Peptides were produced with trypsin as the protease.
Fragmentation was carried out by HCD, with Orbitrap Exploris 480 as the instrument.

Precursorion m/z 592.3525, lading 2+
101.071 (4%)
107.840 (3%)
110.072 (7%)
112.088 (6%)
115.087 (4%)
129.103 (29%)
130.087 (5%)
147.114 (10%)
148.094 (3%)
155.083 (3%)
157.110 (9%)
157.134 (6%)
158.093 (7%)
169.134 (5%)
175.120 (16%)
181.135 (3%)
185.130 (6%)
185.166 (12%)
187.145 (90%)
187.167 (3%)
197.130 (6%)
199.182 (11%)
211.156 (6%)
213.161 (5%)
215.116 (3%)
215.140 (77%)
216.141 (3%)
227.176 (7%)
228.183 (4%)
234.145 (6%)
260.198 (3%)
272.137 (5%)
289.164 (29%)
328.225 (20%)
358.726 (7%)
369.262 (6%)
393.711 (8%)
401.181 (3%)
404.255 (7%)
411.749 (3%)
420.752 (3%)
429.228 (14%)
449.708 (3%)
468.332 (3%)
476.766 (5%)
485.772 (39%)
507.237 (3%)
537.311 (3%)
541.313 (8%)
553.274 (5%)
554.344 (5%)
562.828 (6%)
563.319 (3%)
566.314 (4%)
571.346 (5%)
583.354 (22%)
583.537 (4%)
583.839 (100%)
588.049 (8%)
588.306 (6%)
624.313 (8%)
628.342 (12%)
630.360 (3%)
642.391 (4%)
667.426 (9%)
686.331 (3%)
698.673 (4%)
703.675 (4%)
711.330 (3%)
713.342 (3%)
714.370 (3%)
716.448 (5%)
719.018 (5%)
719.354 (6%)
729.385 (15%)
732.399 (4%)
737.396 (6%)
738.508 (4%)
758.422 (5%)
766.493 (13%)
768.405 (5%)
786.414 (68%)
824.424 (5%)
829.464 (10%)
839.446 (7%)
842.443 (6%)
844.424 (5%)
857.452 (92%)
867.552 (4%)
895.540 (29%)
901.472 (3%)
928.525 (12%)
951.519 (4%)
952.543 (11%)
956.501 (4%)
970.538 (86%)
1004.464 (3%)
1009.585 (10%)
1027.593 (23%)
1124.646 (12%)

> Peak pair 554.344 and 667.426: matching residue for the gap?
Between the peaks lies a gap of 113.082, matching leucine or isoleucine (L/I), for which the residue mass is 113.084.

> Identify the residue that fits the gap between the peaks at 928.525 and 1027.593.
Taking the difference yields 99.068, in agreement with valine (V), residue mass 99.068.

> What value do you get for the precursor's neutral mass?
1182.690 Da, from (m/z − 1.00728) × 2.

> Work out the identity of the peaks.
175.120 = y1+ | 289.164 = y3+ | 630.360 = y6+ | 758.422 = y7+ | 829.464 = y8+ | 928.525 = y9+ | 1027.593 = y10+ | 554.344 = b5+ | 667.426 = b6+ | 766.493 = b7+ | 895.540 = b8+ | 1009.585 = b10+ | 157.110 = y1-H2O+ | 158.093 = y1-NH3+ | 215.116 = y2-NH3+ | 272.137 = y3-NH3+ | 401.181 = y4-NH3+ | 537.311 = b5-NH3+ | 228.183 = a2+ | 583.839 = p-NH3++ | 101.071 = Q immonium | 112.088 = R-NH3 immonium

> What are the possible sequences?
RVVAQLVEGGR [very strong]

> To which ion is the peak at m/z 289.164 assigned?
m/z 289.164: y3+, the last 3 residues (GGR), charge 1+.

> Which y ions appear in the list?
y1, y3, y6, y7, y8, y9 and y10.